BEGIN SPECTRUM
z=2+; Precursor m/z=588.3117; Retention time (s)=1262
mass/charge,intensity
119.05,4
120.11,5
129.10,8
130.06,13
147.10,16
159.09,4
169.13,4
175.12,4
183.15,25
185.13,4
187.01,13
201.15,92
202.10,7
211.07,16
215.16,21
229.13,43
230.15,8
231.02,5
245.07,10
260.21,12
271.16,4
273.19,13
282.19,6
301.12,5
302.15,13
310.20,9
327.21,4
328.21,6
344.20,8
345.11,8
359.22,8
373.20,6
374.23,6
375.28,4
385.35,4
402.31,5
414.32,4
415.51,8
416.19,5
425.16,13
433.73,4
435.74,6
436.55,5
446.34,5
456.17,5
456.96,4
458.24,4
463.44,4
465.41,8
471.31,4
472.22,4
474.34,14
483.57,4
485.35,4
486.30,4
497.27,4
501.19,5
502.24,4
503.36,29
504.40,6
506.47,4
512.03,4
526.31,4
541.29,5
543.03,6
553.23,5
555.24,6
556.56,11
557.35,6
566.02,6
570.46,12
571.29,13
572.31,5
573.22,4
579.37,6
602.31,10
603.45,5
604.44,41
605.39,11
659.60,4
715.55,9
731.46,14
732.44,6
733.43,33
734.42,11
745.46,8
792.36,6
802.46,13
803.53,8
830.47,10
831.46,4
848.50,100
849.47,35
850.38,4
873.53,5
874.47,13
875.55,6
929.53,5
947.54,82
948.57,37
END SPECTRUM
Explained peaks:
147.10 → y1
260.21 → y2
359.22 → y3
446.34 → y4
503.36 → y5
604.44 → y6
733.43 → y7
848.50 → y8
947.54 → y9
474.34 → y9++
229.13 → b2
328.21 → b3
572.31 → b5
129.10 → y1-H2O
130.06 → y1-NH3
485.35 → y5-H2O
486.30 → y5-NH3
830.47 → y8-H2O
929.53 → y9-H2O
211.07 → b2-H2O
310.20 → b3-H2O
425.16 → b4-H2O
201.15 → a2
504.40 → y5 13C
605.39 → y6 13C
734.42 → y7 13C
849.47 → y8 13C
948.57 → y9 13C
Peptide: EVVDETGSVIK (prob. 0.99)
Molecular formula: C50H86N12O20
Precursor error: +0.6 ppm
Intensity explained: 58%
Bond coverage: 9 of 10
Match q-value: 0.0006
From protein: Penicillin-binding protein transpeptidase (Ccel_0478, B8I6G8)
Neutral mass: 1174.609 Da

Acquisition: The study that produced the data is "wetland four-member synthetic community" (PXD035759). Conditions of this sample: organism: Ruminiclostridium cellulolyticum + Desulfovibrio vulgaris + Methanospirillum hungatei + Methanosaeta concilii; strain: H10 + Hildenborough + JF-1 + GP6; material: cells (quad-culture cell pellet); medium: modified VM medium with 10 g/L cellulose. The enzyme used for digestion was trypsin. The instrument in this experiment was LTQ Orbitrap Elite; ions were fragmented by HCD. Fragment tolerance: 0.5 m/z.